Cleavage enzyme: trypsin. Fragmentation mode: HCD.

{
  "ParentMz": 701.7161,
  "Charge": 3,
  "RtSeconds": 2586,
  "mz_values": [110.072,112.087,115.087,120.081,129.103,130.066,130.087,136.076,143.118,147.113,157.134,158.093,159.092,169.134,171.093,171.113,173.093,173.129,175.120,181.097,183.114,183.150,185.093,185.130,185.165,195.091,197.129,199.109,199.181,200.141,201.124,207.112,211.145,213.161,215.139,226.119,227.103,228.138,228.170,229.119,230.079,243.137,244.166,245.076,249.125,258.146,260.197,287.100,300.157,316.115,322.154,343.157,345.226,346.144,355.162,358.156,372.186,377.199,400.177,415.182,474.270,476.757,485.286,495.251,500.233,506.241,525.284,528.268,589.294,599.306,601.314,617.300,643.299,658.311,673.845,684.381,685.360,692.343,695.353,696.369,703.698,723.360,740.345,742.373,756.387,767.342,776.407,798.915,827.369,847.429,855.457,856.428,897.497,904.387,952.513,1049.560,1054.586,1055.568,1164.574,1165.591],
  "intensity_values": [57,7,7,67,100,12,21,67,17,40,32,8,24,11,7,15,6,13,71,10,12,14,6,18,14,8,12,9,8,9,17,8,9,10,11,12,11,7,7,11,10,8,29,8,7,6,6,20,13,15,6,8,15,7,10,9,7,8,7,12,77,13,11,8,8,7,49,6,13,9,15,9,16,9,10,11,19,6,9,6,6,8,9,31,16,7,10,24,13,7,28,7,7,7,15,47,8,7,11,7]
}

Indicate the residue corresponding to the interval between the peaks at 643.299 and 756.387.
Observed 113.088, residue mass 113.084, matched to leucine or isoleucine (L/I).

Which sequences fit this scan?
ALDEAVIVKDPPVIHEAMR, 0.99

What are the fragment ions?
110.072  H immonium
112.087  R-NH3 immonium
157.134  a2
158.093  y1-NH3
175.120  y1
185.130  b2
300.157  b3
316.115  int(DEA)
322.154  y5++
377.199  y3
415.182  int(DEAV)
476.757  y8++
500.233  b5
506.241  y4
525.284  y9++
599.306  b6
643.299  y5
756.387  y6
855.457  y7
952.513  y8
1049.560  y9
1054.586  b10

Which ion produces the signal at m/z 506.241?
The ion at m/z 506.241 is y4, corresponding to the last 4 residues (EAMR), charge 1+.

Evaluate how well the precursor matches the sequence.
The mass error is +3.4 ppm, as the calculated m/z is 701.7137.